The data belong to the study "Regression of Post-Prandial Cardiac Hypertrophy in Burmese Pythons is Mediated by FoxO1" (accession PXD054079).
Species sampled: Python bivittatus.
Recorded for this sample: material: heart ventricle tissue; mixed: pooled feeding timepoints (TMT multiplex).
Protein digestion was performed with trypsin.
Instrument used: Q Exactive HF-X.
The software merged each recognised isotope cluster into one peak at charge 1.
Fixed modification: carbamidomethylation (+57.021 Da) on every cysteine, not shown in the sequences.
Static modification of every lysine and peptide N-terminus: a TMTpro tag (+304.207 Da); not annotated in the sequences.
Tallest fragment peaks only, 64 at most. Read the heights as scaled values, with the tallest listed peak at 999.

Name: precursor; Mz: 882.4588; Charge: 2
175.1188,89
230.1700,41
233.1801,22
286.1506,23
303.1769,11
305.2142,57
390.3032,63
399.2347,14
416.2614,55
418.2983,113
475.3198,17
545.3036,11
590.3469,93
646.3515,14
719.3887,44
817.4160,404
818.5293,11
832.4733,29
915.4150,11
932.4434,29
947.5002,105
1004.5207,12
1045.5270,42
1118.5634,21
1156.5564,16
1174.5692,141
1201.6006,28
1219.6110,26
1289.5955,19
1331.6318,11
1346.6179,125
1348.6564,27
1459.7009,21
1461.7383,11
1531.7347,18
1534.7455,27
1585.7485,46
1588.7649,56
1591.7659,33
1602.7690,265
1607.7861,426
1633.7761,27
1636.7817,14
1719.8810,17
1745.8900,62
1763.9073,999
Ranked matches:
#1 IGDELDGNTELQR (very strong)
Molecular formula: C67[13C]7H123N19[15N]2O28
Calculated mass: 1762.9022 Da
Intensity explained: 71%
Cleavages seen: 12 of 12
From protein: Apoptosis regulator BAX (LOC103058396, A0A9F2R498)
Position in protein: 80-92
Species: Python bivittatus
Residues whose order the peaks leave open: none
Annotated peaks: 1763.9073 prec, 817.4160 y7, 1174.5692 y10, 1346.6179 y12, 418.2983 b1, 947.5002 b6, 590.3469 b3, 175.1188 y1, 390.3032 a1, 305.2142 tag ion, 416.2614 y3, 719.3887 b4, 1045.5270 y9, 932.4434 y8, 832.4733 b5, 1201.6006 b9-H2O, 1348.6564 b10, 1219.6110 b9, 286.1506 y2-NH3, 1118.5634 b8, 1289.5955 y11, 475.3198 b2, 1156.5564 y10-H2O, 399.2347 y3-NH3, 646.3515 y5, 1004.5207 b7, 303.1769 y2, 1331.6318 b10-NH3, 1461.7383 b11, 915.4150 y8-NH3, 545.3036 y4